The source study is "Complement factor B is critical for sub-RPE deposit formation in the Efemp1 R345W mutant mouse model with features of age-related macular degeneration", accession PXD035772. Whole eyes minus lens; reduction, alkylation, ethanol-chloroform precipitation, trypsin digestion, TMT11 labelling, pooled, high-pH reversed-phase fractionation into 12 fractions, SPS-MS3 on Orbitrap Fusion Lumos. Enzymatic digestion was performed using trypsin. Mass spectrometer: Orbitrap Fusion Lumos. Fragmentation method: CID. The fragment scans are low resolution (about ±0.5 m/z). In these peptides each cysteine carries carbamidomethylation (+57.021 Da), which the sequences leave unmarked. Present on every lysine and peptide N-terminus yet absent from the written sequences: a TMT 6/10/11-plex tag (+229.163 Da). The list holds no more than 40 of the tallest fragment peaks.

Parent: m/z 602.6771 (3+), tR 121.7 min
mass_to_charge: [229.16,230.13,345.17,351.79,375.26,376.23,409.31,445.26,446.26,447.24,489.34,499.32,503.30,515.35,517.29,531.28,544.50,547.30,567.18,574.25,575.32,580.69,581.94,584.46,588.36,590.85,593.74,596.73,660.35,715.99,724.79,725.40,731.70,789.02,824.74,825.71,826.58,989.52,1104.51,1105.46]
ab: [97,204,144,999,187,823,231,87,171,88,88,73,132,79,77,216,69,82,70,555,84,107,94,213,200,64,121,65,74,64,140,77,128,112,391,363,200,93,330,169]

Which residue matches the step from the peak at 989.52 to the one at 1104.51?
With a residue mass of 115.03, aspartate (D) matches the gap of 114.99.

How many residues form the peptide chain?
It contains 12 residues.

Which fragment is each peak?
345.17 b1, 351.79 y4^2+, 376.23 y1, 409.31 y5^2+, 515.35 y2-17, 547.30 b3, 574.25 y8^2+, 596.73 p-18^3+, 660.35 b4, 715.99 b11^2+, 731.70 y11^2+, 989.52 b7, 1104.51 b8, 1105.46 b8 13C

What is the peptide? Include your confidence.
DAMITVEDGIRK
Conf.: 0.99

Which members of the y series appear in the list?
y1, y4, y5, y8 and y11.

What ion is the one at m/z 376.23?
m/z 376.23 is assigned as y1, that is, the last residue (K), charge 1+.